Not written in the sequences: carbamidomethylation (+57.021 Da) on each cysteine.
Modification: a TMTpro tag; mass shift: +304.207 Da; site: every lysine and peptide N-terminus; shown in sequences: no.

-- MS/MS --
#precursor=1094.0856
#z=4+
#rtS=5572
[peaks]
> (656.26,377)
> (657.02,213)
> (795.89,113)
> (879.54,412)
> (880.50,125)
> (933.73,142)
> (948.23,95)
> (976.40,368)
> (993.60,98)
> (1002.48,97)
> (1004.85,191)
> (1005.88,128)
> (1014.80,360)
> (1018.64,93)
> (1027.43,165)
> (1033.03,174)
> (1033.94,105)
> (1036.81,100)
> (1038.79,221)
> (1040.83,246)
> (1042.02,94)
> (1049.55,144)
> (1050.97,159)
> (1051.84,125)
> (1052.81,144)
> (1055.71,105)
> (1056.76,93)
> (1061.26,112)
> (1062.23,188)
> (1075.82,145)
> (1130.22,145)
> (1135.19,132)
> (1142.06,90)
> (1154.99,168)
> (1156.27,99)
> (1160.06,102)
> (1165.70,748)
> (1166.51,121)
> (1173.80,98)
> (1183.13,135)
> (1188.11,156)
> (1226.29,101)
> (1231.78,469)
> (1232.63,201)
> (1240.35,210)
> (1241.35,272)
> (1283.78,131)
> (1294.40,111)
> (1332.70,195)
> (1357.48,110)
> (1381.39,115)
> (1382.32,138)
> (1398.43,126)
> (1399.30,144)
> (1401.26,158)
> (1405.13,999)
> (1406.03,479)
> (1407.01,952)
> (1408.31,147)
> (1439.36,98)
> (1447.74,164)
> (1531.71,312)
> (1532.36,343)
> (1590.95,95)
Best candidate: TLMFGSYLDDEKNWGLSFYADKPETTK, firm
Mods: only the fixed ones | Formula: C176[13C]28H310N36[15N]8O58S | Calculated mass: 4372.3084 Da | Mass error: +1.1 ppm | Bond coverage: 11 of 26 | Protein: Alpha-1-acid glycoprotein 2 (ORM2, P19652) | Residues: 127-153 | Species: Homo sapiens | Residues whose order the peaks leave open: T1-D9, G15-L16, Y19-D21, P23-K27
Matched peaks:
ion	m/z
y5	879.54
y11^2	948.23
y13^2	1033.03
y15^2	1183.13
y16^2	1399.30
y17^3	976.40
y18^3	1014.80
b9	1332.70
b10	1447.74
b13^2	1062.23
b14^2	1154.99
b16^2	1240.35
b17^2	1283.78
b18^2	1357.48
b21^2	1531.71
b22^3	1165.70
y5 iso1	880.50

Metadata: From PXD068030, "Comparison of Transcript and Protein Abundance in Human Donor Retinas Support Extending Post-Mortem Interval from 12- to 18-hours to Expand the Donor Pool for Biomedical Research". The sample was sourced from Homo sapiens. Recorded for this sample: material: retina (macular punch inferior to fovea); mixed in multiplex: post-mortem interval 12 h and 18 h, 7 donors; fraction: high pH fraction 40% acetonitrile. Digestion: trypsin. Peptides were fragmented with CID and the spectra were recorded on Orbitrap Eclipse. Fragment m/z values are accurate only to about 0.5.